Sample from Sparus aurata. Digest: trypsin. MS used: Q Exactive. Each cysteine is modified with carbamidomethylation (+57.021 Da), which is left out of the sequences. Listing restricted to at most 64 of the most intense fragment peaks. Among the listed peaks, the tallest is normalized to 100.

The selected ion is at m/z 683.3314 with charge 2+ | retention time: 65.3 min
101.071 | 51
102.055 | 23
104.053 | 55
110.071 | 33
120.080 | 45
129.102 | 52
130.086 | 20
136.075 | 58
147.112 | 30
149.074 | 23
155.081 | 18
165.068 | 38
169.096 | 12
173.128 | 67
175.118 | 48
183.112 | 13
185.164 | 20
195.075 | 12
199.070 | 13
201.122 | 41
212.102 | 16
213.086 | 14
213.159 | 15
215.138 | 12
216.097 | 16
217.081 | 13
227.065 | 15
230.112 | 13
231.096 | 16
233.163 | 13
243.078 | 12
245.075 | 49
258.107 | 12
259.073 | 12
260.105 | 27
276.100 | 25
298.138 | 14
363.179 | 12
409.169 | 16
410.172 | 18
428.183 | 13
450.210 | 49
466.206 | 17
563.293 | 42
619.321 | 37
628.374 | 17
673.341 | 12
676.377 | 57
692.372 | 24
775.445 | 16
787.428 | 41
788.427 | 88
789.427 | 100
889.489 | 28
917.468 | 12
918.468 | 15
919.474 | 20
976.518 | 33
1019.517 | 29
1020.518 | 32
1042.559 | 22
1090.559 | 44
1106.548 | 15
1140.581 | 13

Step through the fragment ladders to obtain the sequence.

For the precursor at m/z 683.3314 in charge state 2+, the neutral mass is 1364.648 Da.

y ions, from the C-terminus, starting at water plus a proton (19.018):
y1 175.118: +156.100 = R
y3 363.179: +188.061 = a mass that would fit G + M, or S + T
y4 450.210: +87.031 = S
y5 563.293: +113.083 = L/I
y6 676.377: +113.084 = L/I
y7 775.445: +99.068 = V
y8 889.489: +114.044 = N
y9 976.518: +87.029 = S
y10 1090.559: +114.041 = N
Gap from the last y ion to MH+: 275.10 = a mass that would fit M(+15.99) + Q

What the steps support is {275.10}NSNVLLS{188.061}R; they leave the rest open. L = Leu or Ile.

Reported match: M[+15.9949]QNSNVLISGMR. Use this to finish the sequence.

M[+15.9949]Q weighs 275.094, for the gap of 275.10.
GM weighs 188.062, for the gap of 188.061.
Its calculated mass is 1364.654 Da, and the precursor gives 1364.648.

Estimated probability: 99%
Fragment ions:
- 676.377: y6
- 104.053: M immonium
- 101.071: Q immonium
- 450.210: y4
- 175.118: y1
- 1090.559: y10
- 563.293: y5
- 976.518: y9
- 889.489: y8
- 276.100: b2
- 212.102: b2-CH4SO
- 775.445: y7
- 363.179: y3
- 259.073: b2-NH3